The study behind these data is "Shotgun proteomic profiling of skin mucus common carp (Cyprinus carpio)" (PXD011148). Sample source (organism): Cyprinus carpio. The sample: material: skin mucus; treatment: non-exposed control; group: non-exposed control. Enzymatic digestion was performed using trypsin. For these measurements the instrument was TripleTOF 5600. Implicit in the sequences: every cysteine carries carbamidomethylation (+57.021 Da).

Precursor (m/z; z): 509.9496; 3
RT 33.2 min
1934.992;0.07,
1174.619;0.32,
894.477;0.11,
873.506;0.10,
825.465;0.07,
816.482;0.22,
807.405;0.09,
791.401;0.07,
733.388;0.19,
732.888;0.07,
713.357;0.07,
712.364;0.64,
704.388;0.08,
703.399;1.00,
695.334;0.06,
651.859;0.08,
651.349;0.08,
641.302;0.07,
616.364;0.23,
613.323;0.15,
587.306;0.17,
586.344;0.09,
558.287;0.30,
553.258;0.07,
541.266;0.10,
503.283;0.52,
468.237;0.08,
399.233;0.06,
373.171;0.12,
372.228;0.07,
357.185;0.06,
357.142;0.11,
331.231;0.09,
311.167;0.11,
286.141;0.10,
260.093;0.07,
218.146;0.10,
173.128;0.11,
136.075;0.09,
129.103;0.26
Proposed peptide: VKSENPGISIGDIAK, 99%
Modified residues: none
Molecular formula: C66H114N18O23
Calculated mass: 1526.8304 Da
Matched intensity: 61%
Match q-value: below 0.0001
Measured neutral mass: 1526.827 Da
Labelled peaks:
| m/z | ion |
|---|---|
| 218.15 | y2 |
| 331.23 | y3 |
| 503.28 | y5 |
| 616.36 | y6 |
| 703.40 | y7 |
| 816.48 | y8 |
| 873.51 | y9 |
| 558.29 | b5 |
| 712.36 | b7 |
| 129.10 | y1-H2O |
| 541.27 | b5-NH3 |
| 695.33 | b7-NH3 |
| 894.48 | b9-H2O |
| 286.14 | int(IGD) |
| 373.17 | int(SIGD) |